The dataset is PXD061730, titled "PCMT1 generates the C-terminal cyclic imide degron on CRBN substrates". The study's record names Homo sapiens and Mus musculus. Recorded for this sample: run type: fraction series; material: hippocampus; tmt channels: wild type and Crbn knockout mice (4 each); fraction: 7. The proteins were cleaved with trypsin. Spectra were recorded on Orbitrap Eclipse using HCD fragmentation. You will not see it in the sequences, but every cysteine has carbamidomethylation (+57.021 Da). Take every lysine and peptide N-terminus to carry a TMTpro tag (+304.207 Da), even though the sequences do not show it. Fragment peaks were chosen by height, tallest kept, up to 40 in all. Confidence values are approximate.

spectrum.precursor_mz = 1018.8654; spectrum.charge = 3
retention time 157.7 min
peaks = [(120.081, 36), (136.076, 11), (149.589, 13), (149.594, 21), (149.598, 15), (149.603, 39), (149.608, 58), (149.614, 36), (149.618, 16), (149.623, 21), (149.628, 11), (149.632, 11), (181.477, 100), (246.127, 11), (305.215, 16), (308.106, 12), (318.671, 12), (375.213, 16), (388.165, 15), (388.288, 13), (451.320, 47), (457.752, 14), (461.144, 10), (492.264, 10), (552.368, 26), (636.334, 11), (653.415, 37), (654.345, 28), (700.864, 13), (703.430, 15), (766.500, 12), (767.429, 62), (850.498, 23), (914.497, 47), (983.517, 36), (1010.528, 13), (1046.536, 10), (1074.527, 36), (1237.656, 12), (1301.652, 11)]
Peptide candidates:
1. M(ox)TTLFCINVLSEVCGQDITTK, 0.90
Modified residues: oxidation on M1
Monoisotopic mass: 3053.5733 Da
Precursor mass error: +0.4 ppm
Intensity explained: 49%
Bond coverage: 9 of 20
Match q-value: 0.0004
Order taken from the database: M1-T3, I7-N8, V9-D17
Ion assignments: 120.081 = immonium F | 305.215 = cleaved tag | 388.165 = internal CIN | 451.320 = y1 | 461.144 = internal CGQD | 552.368 = y2 | 636.334 = b3-18 | 653.415 = y3 | 654.345 = b3 | 703.430 = b4-64 | 766.500 = y4 | 767.429 = b4 | 850.498 = b5-64 | 914.497 = b5 | 1010.528 = b6-64 | 1046.536 = a6 | 1074.527 = b6 | 1237.656 = b8-64 | 1301.652 = b8